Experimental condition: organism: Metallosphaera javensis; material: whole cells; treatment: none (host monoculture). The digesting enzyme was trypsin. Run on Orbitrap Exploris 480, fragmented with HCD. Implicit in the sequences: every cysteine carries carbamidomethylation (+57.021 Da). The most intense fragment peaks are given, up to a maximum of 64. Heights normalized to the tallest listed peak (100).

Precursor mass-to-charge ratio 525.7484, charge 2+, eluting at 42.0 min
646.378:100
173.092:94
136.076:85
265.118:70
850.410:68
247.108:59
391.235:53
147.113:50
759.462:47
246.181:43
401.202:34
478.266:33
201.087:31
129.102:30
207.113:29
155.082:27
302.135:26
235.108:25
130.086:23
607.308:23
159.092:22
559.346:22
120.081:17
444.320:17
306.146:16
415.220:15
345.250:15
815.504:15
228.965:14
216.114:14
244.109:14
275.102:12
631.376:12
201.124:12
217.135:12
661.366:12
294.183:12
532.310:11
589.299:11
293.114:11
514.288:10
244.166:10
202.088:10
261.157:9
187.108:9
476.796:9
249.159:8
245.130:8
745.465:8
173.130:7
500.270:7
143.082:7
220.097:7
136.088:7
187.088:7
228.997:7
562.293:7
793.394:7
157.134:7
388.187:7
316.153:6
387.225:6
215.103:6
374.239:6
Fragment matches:
147.11 → y_1 +K
294.18 → y_2 +F
391.24 → y_3 +P
478.27 → y_4 +S
607.31 → y_5 +E
793.39 → y_6 +W
850.41 → y_7 +G
201.09 → b_2 +AE
129.10 → y_1-H2O
130.09 → y_1-NH3
589.30 → y_5-H2O
173.09 → a_2
120.08 → immonium F
159.09 → immonium W
Peptide matches:
* AEGWESPFK	near certain
Modifications: none
Calculated mass: 1049.4818 Da
Error: +0.4 ppm
Neutral mass: 1049.482 Da
Residues the ladder does not order: A1-E2
Probably mixed in: AYALVSALGGK [z=2] - b_2 235.11, y_3 261.16, b_3 306.15, y_4 374.24, y_6 532.31, y_7 631.38, y_9 815.50